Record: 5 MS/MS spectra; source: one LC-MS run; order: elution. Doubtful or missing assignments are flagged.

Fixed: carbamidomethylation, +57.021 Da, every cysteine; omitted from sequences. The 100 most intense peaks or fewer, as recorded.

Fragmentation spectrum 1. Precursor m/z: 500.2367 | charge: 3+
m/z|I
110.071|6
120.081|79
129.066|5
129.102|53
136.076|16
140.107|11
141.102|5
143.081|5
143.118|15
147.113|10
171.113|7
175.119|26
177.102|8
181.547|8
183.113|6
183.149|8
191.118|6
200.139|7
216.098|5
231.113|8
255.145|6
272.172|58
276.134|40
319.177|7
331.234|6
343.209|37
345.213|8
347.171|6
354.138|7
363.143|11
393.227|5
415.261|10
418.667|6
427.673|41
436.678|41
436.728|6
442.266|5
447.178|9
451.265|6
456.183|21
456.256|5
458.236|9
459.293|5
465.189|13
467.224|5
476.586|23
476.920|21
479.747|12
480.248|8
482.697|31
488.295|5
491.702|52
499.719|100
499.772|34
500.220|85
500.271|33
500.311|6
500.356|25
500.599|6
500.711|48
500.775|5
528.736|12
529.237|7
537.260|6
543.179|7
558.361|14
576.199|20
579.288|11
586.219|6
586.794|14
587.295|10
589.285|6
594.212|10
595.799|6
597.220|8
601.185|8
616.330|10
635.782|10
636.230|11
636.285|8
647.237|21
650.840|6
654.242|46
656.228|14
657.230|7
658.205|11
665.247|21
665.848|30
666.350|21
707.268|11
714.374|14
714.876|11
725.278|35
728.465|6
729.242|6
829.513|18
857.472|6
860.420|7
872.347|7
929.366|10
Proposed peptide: TGYSMVQEN(+0.98)GQRK
Conf.: 0.75
Identified fragments: y1-H2O = 129.102, imm. Y = 136.076, y1 = 147.113, y4 = 488.295, y9-NH3 2+ = 537.260, y10 2+ = 589.285, y7 = 860.420

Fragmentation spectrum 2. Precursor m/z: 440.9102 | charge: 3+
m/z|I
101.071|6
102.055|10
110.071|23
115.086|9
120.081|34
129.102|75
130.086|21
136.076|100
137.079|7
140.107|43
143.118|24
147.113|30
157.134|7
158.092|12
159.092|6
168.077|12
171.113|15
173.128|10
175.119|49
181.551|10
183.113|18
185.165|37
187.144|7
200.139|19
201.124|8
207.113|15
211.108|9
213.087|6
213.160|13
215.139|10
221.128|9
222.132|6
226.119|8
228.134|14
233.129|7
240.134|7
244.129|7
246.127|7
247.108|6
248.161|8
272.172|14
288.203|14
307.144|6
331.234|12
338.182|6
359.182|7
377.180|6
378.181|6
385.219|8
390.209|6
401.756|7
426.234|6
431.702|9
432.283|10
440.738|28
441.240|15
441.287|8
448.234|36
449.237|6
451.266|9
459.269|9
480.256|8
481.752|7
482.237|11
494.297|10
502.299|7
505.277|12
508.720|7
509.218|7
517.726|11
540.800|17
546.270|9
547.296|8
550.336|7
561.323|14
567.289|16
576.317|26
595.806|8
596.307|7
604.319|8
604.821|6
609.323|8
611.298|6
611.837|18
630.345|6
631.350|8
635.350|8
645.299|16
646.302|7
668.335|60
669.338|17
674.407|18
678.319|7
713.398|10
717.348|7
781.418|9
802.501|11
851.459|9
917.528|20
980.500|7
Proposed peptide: LNLENKDYK(+56.03)K
Conf.: 0.75
Identified fragments: imm. E = 102.055, y1-H2O = 129.102, y1-NH3 = 130.086, imm. Y = 136.076, imm. Y M+1 = 137.079, y1 = 147.113, a2 = 200.139, b2-NH3 = 211.108, b2 = 228.134, y2 = 331.234, y6 2+ = 426.234, y7-H2O 2+ = 481.752, y3 = 494.297, y8 2+ = 547.296, y9-NH3 2+ = 595.806, y9-NH3 2+ M+1 = 596.307, y9 2+ = 604.319, y9 2+ M+1 = 604.821, y4 = 609.323, y6 = 851.459, y7 = 980.500

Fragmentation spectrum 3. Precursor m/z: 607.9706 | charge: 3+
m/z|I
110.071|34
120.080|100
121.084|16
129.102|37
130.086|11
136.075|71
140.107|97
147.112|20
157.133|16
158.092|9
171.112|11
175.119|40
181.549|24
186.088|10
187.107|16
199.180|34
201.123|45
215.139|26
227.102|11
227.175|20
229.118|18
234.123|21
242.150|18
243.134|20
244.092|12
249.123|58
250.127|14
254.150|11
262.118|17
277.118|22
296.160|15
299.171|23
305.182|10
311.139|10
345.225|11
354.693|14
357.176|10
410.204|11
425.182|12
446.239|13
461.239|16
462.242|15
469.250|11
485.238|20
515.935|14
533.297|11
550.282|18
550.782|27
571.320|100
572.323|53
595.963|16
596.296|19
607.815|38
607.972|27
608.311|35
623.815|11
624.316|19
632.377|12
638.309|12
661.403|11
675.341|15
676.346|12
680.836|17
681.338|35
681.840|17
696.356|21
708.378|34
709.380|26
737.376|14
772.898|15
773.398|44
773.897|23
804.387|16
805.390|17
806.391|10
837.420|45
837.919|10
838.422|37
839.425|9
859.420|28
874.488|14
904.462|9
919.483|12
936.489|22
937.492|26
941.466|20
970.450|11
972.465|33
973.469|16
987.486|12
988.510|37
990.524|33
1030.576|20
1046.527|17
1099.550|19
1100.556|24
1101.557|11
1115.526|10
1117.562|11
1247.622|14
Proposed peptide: FEK(+56.03)NFYVEHPEVAR picked at isotope +1
Conf.: 0.90
Elemental formula: C85H121N21O24
Organism: Homo sapiens
Identified fragments: imm. H = 110.071, imm. F = 120.080, imm. F M+1 = 121.084, imm. Y = 136.075, y1-NH3 = 158.092, y1 = 175.119, a2 = 249.123, a2 M+1 = 250.127, b2 = 277.118, y3 = 345.225, y6 2+ = 354.693, y7-H2O 2+ = 410.204, internal NFY = 425.182, internal K(+56.03)NF = 446.239, b3 = 461.239, y9 2+ = 550.282, y9 2+ M+1 = 550.782, y5 = 571.320, y5 M+1 = 572.323, y10 2+ = 623.815, y10 2+ M+1 = 624.316, y11 2+ = 680.836, y11 2+ M+1 = 681.338, y11 2+ M+2 = 681.840, y6 = 708.378, y6 M+1 = 709.380, y12 2+ = 772.898, y12 2+ M+1 = 773.398, y12 2+ M+2 = 773.897, y7 = 837.420, y7 M+1 = 838.422, y7 M+2 = 839.425, y8 = 936.489, y8 M+1 = 937.492, y9 = 1099.550, y9 M+1 = 1100.556, y9 M+2 = 1101.557

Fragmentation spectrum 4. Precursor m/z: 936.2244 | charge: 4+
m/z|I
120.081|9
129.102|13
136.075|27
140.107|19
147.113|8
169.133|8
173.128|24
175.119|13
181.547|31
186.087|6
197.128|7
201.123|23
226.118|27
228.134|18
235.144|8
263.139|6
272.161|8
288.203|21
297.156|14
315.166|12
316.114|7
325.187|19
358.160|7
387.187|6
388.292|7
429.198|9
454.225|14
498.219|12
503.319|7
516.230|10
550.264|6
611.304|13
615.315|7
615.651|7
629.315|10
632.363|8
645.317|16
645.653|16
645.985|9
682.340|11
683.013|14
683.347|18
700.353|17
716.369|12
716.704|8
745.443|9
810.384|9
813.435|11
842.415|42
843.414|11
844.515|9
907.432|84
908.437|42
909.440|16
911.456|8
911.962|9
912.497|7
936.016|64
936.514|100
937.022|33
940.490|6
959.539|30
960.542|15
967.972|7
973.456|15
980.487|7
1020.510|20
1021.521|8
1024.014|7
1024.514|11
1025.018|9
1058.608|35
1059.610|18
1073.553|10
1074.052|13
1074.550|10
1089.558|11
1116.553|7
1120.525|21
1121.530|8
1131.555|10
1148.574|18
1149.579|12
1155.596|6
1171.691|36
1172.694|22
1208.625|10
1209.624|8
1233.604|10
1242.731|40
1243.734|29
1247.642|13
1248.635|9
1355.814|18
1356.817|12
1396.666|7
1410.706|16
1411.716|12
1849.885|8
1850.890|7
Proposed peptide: ANPQVGVAFPHIK(+56.03)HNYECLVYVQLPFMEDLR picked at isotope +1
Conf.: 0.40
Identified fragments: imm. F = 120.081, imm. Y = 136.075, y1 = 175.119, b2 = 186.087, internal GVA = 228.134, y2 = 288.203, internal PQV = 325.187, internal EDL = 358.160, b6-NH3 = 550.264, y10-H2O 2+ = 615.315, y6 = 810.384, y7 = 907.432, y7 M+1 = 908.437, y7 M+2 = 909.440, y8 = 1020.510, y8 M+1 = 1021.521, b19 2+ = 1116.553, y9-NH3 = 1131.555, y9 = 1148.574, y9 M+1 = 1149.579, y10 = 1247.642, y10 M+1 = 1248.635, y11 = 1410.706, y11 M+1 = 1411.716

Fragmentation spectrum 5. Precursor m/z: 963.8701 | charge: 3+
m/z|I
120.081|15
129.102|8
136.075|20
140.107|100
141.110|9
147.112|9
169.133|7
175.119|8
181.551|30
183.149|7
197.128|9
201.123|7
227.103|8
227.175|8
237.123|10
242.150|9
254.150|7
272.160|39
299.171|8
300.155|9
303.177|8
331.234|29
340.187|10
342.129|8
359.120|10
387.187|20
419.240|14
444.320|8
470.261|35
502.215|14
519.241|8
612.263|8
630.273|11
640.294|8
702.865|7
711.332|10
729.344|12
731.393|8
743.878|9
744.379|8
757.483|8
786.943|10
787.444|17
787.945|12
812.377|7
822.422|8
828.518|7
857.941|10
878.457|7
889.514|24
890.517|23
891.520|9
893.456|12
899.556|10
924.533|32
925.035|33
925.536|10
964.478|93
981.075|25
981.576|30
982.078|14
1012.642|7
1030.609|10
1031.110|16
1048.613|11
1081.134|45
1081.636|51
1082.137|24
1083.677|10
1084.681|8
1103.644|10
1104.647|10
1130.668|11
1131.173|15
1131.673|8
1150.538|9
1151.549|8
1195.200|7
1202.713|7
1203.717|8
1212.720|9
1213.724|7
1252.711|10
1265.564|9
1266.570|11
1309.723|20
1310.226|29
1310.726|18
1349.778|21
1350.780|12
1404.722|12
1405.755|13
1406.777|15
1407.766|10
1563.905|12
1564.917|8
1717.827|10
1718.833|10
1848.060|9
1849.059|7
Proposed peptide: SK(+56.03)DDQVTVIGAGVTLHEALAAAELLK(+56.03)K
Conf.: 0.90
Elemental formula: C128H217N33O42
Organism: Homo sapiens
Identified fragments: y1-H2O = 129.102, y1 = 147.112, internal IGA = 242.150, b2-H2O = 254.150, b2 = 272.160, internal IGAG = 299.171, y2 = 331.234, internal DDQ = 359.120, b3 = 387.187, y3 = 444.320, b4 = 502.215, b5-H2O = 612.263, b5 = 630.273, b6-H2O = 711.332, b6 = 729.344, y6 = 757.483, b7-H2O = 812.377, y7 = 828.518, y8 = 899.556, y18 2+ = 924.533, y18 2+ M+1 = 925.035, y18 2+ M+2 = 925.536, y19 2+ = 981.075, y19 2+ M+1 = 981.576, y19 2+ M+2 = 982.078, y9 = 1012.642, y20 2+ = 1030.609, y20 2+ M+1 = 1031.110, y21 2+ = 1081.134, y21 2+ M+1 = 1081.636, y21 2+ M+2 = 1082.137, y10 = 1083.677, y10 M+1 = 1084.681, y22 2+ = 1130.668, y22 2+ M+1 = 1131.173, y22 2+ M+2 = 1131.673, y11 = 1212.720, y11 M+1 = 1213.724, y25 2+ = 1309.723, y25 2+ M+1 = 1310.226, y25 2+ M+2 = 1310.726, y12 = 1349.778, y12 M+1 = 1350.780, y14 = 1563.905, y14 M+1 = 1564.917, y18 = 1848.060, y18 M+1 = 1849.059

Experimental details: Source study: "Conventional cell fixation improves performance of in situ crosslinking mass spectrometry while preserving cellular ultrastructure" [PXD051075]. Organisms in this study: Escherichia coli and Homo sapiens. Sample conditions: strain: A549; material: cells; treatment: 4% formaldehyde fixation; dose: 1 mM labeling reagent; time: 30 min labeling; medium: Ham's F-12K with 10% FBS. Cleavage enzyme: trypsin. Acquisition: HCD on Orbitrap Eclipse.